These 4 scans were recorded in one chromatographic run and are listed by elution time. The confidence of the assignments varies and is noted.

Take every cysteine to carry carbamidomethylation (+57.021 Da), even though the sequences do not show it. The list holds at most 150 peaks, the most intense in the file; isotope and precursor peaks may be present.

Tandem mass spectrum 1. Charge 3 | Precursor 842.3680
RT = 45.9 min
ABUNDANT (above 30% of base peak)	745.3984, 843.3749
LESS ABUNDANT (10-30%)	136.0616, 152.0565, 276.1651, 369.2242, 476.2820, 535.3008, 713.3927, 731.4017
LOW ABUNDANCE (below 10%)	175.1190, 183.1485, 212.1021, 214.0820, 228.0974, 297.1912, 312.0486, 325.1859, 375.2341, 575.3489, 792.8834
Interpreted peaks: [(175.1190, "y1"), (276.1651, "y2"), (375.2341, "y3"), (476.2820, "y4"), (575.3489, "y5"), (731.4017, "y7-H3PO4"), (212.1021, "b3-H3PO4"), (325.1859, "int. GGPI")]
Matches:
1. AS(ph)ASGSGAQVGGPISSGSSAS(ph)SVTVTR [0.10]
2. AS(ph)ASGSGAQVGGPISSGSSASS(ph)VTVTR [0.10]
3. ASASGS(ph)GAQVGGPISSGSSAS(ph)SVTVTR [0.05]
4. ASAS(ph)GSGAQVGGPISSGSSAS(ph)SVTVTR [0.05]
Measured neutral mass: 2524.082 Da

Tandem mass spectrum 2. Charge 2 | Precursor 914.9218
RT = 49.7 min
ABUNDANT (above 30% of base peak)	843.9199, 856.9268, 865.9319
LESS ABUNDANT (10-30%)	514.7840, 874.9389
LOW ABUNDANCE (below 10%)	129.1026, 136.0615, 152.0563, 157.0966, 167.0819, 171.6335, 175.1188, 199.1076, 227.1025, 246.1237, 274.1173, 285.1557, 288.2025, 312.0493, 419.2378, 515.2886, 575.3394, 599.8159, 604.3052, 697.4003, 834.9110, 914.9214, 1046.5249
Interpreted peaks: [(175.1188, "y1"), (419.2378, "y3"), (575.3394, "y4"), (514.7840, "y9++"), (274.1173, "b2"), (599.8159, "y11-H3PO4++"), (246.1237, "a2"), (865.9319, "prec-H3PO4++"), (914.9214, "prec++"), (515.2886, "y9++ isotope")]
Matches:
1. SWSTATS(ph)PLGGERPFR [0.75]
2. SWSTAT(ph)SPLGGERPFR [0.10]
Measured neutral mass: 1827.829 Da

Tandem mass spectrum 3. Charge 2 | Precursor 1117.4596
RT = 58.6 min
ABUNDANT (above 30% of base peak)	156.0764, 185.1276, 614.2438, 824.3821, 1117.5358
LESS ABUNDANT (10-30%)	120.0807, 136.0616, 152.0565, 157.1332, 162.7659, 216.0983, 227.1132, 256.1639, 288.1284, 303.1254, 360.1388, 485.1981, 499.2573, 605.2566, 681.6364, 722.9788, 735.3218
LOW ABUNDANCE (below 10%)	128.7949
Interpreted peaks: [(156.0764, "y1"), (227.1132, "y2"), (485.1981, "y4"), (614.2438, "y5"), (824.3821, "y7"), (185.1276, "b2"), (256.1639, "b3"), (157.1332, "a2"), (216.0983, "int. NT"), (120.0807, "immonium F")]
Matches:
1. ALASNTSFFSGCS(ph)PIEEEAH [0.65]
2. ALASNTSFFS(ph)GCSPIEEEAH [0.15]
Measured neutral mass: 2232.905 Da

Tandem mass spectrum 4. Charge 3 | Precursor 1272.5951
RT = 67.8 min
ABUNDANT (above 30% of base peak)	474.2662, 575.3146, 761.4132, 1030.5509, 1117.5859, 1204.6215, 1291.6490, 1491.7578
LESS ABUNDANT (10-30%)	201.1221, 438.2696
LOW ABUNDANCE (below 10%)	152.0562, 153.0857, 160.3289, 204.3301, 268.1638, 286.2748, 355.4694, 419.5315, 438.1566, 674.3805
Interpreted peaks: [(474.2662, "y4"), (575.3146, "y5"), (674.3805, "y6"), (761.4132, "y7"), (1030.5509, "y10"), (1117.5859, "y11"), (1204.6215, "y12"), (1291.6490, "y13"), (1491.7578, "y15"), (201.1221, "a2")]
Matches:
1. DISAQEGAS(ph)PASLMAMGTTSPQLSLSSSPTASVTPTTR [0.30]
2. DISAQEGASPASLMAMGTTS(ph)PQLSLSSSPTASVTPTTR [0.15]
3. DIS(ph)AQEGASPASLMAMGTTSPQLSLSSSPTASVTPTTR [0.05]
Measured neutral mass: 3814.763 Da

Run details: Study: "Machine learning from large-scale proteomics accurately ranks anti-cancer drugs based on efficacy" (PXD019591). This sample is of Homo sapiens origin. Experimental condition: material: cancer cell line. The digestion used trypsin. Measurements were performed with Q Exactive Plus as the instrument.